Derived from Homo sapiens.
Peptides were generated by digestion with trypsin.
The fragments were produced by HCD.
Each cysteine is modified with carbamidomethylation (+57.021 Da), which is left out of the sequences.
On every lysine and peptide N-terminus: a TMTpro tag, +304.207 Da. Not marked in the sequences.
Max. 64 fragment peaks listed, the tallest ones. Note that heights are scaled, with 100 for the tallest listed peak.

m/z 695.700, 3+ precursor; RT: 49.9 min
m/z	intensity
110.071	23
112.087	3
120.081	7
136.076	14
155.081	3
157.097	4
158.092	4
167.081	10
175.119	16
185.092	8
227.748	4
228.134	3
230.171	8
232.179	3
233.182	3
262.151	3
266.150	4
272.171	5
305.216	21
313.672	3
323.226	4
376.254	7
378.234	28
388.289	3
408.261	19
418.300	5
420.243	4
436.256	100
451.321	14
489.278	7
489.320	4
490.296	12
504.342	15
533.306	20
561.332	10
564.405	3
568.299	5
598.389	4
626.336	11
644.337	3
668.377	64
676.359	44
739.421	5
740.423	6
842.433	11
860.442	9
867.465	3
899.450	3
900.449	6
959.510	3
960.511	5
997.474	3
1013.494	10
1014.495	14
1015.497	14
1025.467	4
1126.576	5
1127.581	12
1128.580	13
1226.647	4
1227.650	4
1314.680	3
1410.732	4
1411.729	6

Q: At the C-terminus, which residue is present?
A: R, arginine.

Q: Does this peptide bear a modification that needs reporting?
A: No, none.

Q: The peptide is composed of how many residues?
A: 16 residues.

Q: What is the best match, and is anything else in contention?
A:
1. ANADPSVINCLHNLSR [99%]

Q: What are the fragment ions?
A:
y1	175.12
y2	262.15
y4	489.28
y5	626.34
y5++	313.67
y6	739.42
y7	899.45
y8	1013.49
y9	1126.58
b1	376.25
b2	490.30
b3	561.33
b4	676.36
b6	860.44
b7	959.51
y1-NH3	158.09
b6-H2O	842.43
immonium H	110.07
immonium R-NH3	112.09
intact tag	305.22

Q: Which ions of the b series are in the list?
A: b1, b2, b3, b4, b6 and b7.